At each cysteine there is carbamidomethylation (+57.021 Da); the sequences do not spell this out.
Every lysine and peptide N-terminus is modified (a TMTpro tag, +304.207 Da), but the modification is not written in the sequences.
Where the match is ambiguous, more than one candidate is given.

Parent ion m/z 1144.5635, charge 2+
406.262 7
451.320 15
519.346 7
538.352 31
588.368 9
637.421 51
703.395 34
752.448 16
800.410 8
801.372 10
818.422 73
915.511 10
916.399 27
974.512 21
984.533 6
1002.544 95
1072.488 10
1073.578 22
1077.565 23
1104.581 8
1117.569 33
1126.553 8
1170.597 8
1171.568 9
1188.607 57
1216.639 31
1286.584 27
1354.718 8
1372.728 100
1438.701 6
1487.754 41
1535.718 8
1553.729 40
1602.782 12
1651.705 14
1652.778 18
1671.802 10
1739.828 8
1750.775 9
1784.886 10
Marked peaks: 451.32 is y1+, 538.35 is y2+, 637.42 is y3+, 752.45 is y4+, 915.51 is y5+, 1002.54 is y6+, 1117.57 is y7+, 1216.64 is y8+, 1372.73 is y10+, 1487.75 is y11+, 1602.78 is y12+, 406.26 is b1+, 519.35 is b2+, 801.37 is b4+, 916.40 is b5+, 1072.49 is b7+, 1286.58 is b9+, 1651.71 is b12+, 1750.78 is b13+, 984.53 is y6-H2O+, 1354.72 is y10-H2O+, 1671.80 is y13-H3PO4+, 1784.89 is y14-H3PO4+, 588.37 is b3-H3PO4+, 703.40 is b4-H3PO4+, 818.42 is b5-H3PO4+, 974.51 is b7-H3PO4+, 1073.58 is b8-H3PO4+, 1188.61 is b9-H3PO4+, 1438.70 is b11-H3PO4+, 1553.73 is b12-H3PO4+, 1739.83 is b14-H3PO4+
Rank 1: TIS[+79.9663]DDGVVDSYDVSK - confident
Mods: phosphorylation on S3
Chemical formula: C83[13C]14H157N18[15N]4O38P
Matched intensity: 90%
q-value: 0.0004

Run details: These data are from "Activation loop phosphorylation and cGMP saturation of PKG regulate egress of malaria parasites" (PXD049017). Source organism: Plasmodium falciparum 3D7. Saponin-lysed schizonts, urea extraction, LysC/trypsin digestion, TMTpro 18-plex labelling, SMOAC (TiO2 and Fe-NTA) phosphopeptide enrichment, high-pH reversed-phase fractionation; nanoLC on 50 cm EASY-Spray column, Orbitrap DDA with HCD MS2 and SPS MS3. Experimental condition: strain: 3D7; material: schizonts; treatment: compound 2 for 2 h then washout for 15 min; extract: phosphopeptides (SMOAC TiO2 and Fe-NTA), high pH reversed-phase fraction; tmt mix: PKG-GFP control, pkg T695A and pkg T695E lines (rapamycin treated), 3 biological x 2 technical replicates; fraction: 4. The peptides come from proteins digested with trypsin. Which instrument and fragmentation? Orbitrap Eclipse and CID.